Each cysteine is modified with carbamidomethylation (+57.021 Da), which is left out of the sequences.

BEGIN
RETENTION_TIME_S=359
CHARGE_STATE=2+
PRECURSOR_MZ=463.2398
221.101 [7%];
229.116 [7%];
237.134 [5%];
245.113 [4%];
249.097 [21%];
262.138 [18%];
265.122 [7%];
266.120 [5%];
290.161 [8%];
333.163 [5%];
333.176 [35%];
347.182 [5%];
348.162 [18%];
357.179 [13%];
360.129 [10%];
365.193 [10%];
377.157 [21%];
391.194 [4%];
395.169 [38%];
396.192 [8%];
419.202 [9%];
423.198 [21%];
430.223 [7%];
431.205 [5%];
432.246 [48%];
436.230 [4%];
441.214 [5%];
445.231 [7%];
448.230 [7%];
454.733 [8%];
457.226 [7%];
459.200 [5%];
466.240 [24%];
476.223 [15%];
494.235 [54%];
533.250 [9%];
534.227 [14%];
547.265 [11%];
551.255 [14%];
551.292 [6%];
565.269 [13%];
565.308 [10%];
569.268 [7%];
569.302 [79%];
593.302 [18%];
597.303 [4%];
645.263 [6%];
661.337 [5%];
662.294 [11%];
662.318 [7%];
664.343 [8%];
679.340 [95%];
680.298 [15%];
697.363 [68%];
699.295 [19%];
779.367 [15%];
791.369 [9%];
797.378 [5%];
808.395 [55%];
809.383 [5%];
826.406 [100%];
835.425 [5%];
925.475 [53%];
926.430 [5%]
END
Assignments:
ion	m/z
y2 +DK	262.138
y3 +A	333.176
y4 +V	432.246
y5 +H	569.302
y6 +Q	697.363
y7 +E	826.406
b2 +VE	229.116
b3 +Q	357.179
b4 +H	494.235
b5 +V	593.302
b6 +A	664.343
b7 +D	779.367
y2-NH3	245.113
y5-H2O	551.292
y7-H2O	808.395
y7-NH3	809.383
b4-H2O	476.223
a4	466.240
a5	565.308
precursor-NH3²⁺	454.733
precursor	925.475
internal-HV	237.134
internal-QHV	365.193
internal-EQH-H2O	377.157
internal-EQH	395.169
internal-HVAD	423.198
internal-QHVA	436.230
Candidates, best first:
  VEQHVADK 0.99
PTMs: none
Intensity explained: 65%
Backbone bonds with an ion: 7 of 7
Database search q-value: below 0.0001
Source protein: Adenylosuccinate lyase (CCNA_02572, A0A0H3CCG5)
Position in protein: 197-204
Organism: Caulobacter vibrioides
Residues the ladder does not order: none

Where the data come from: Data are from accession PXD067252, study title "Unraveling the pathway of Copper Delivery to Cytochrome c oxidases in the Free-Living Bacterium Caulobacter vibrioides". Sampled organism(s): Caulobacter vibrioides NA1000. The study examines how Caulobacter vibrioides delivers copper to its aa3-type and cbb3-type cytochrome c oxidases, including the roles of the FixI ATPase, the PccA chaperone, CtaG and the outer membrane receptor TccA. Label-free proteomics compared whole-cell proteomes of wild type and Cu-trafficking or oxidase mutants, and of cells grown aerobically or microaerobically in PYE medium. Digest: trypsin. Measured on timsTOF Pro.